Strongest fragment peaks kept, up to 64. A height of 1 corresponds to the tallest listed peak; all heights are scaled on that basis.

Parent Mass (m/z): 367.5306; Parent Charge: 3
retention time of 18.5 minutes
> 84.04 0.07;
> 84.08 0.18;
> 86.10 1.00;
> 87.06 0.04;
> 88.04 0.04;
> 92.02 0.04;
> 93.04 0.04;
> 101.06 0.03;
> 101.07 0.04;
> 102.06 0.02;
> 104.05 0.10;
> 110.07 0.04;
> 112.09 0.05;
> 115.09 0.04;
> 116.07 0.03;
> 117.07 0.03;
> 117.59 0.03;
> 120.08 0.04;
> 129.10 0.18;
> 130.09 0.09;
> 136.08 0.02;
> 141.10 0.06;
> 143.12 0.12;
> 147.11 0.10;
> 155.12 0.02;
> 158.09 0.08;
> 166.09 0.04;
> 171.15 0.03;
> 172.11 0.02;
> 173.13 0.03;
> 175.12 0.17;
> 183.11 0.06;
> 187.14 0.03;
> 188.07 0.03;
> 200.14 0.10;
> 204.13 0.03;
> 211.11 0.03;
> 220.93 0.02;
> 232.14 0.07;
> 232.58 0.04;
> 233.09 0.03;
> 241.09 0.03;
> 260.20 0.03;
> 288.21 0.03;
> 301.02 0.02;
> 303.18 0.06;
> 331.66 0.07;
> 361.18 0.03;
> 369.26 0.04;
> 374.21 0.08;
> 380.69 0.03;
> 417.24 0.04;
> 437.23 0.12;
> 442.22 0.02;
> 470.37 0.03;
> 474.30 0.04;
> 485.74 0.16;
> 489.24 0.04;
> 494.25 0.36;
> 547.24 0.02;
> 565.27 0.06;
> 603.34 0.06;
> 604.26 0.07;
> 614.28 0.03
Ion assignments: 175.12 -> y1 +R | 232.14 -> y2 +G | 303.18 -> y3 +A | 374.21 -> y4 +A | 489.24 -> y5 +D | 604.26 -> y6 +D | 380.69 -> y7++ +R | 437.23 -> y8++ +I | 494.25 -> y9++ +N | 158.09 -> y1-NH3 | 485.74 -> y9-NH3++ | 211.11 -> b2-NH3 | 200.14 -> a2 | 86.10 -> Imm-L/I | 87.06 -> Imm-N | 88.04 -> Imm-D | 112.09 -> Imm-R-NH3
Matches:
  INIRDDAAGR	almost certain
Mods: none
Monoisotopic mass: 1099.5734 Da
Precursor mass error: -3.1 ppm
Cleavages seen: 9 of 9
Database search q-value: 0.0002
Source protein: Transcriptional regulator, AraC family (NITMOv2_1714, A0A0K2GB84)
Position in protein: 150-159
Taxon: Nitrospira moscoviensis
Observed mass: 1099.570 Da

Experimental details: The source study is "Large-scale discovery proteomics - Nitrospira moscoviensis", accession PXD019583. The sample is from Nitrospira moscoviensis. Conditions of this sample: run type: fraction series; strain: M-1; genome: NZ_CP011801.1; material: cells; medium: NOB mineral salts medium with nitrite; setting: membrane bioreactor, steady state; extract: soluble protein fraction, high pH reversed-phase fractionated; fraction: high pH fraction 2. Cleavage enzyme: trypsin. The instrument in this experiment was Q Exactive.